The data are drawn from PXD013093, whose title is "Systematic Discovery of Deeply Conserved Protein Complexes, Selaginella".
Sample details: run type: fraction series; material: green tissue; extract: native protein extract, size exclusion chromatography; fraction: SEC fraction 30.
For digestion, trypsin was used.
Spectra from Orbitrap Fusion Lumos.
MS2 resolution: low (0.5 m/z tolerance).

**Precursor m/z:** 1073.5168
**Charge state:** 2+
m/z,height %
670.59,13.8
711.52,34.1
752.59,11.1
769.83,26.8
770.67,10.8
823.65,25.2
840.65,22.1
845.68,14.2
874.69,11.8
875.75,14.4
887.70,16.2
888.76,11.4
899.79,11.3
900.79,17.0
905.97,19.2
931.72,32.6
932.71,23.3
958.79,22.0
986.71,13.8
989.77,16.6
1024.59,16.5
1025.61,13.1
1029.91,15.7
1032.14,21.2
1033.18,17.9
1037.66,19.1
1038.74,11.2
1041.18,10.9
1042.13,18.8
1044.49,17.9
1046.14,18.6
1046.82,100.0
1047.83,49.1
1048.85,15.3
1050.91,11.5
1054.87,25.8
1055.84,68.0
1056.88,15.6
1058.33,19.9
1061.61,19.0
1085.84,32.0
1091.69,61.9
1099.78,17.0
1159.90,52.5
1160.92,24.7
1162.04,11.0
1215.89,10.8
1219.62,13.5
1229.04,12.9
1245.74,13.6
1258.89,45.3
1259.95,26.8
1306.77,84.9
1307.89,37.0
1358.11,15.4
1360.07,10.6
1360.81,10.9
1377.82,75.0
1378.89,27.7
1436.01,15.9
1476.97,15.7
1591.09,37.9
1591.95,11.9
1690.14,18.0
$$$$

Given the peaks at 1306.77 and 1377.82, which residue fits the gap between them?
Measured gap 71.05 versus residue mass 71.04: a match to alanine (A).

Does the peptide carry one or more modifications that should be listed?
Yes, as follows: carbamidomethylation on C11.

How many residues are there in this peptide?
19 residues long.

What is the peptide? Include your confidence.
VMLIVNVASQC(+57.02)GYTNDAYK
Certainty: 99%
Close rivals: none

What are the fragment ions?
670.59 = b_6; 711.52 = y_6; 752.59 = b_7-NH3; 769.83 = b_7; 770.67 = b_7 13C; 823.65 = b_8-NH3; 840.65 = b_8; 845.68 = y_15^2; 874.69 = y_7; 899.79 = a_9; 931.72 = y_8; 932.71 = y_8 13C; 958.79 = y_17^2; 1055.84 = b_10; 1056.88 = b_10 13C; 1091.69 = y_9; 1215.89 = b_11; 1219.62 = y_10; 1306.77 = y_11; 1307.89 = y_11 13C; 1360.81 = y_12-NH3; 1377.82 = y_12; 1378.89 = y_12 13C; 1436.01 = b_13; 1476.97 = y_13; 1591.09 = y_14; 1591.95 = y_14 13C

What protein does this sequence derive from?
Glutathione peroxidase (SELMODRAFT_140057, D8QNI9), residues 30 to 48.

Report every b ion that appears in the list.
b6, b7, b8, b10, b11 and b13.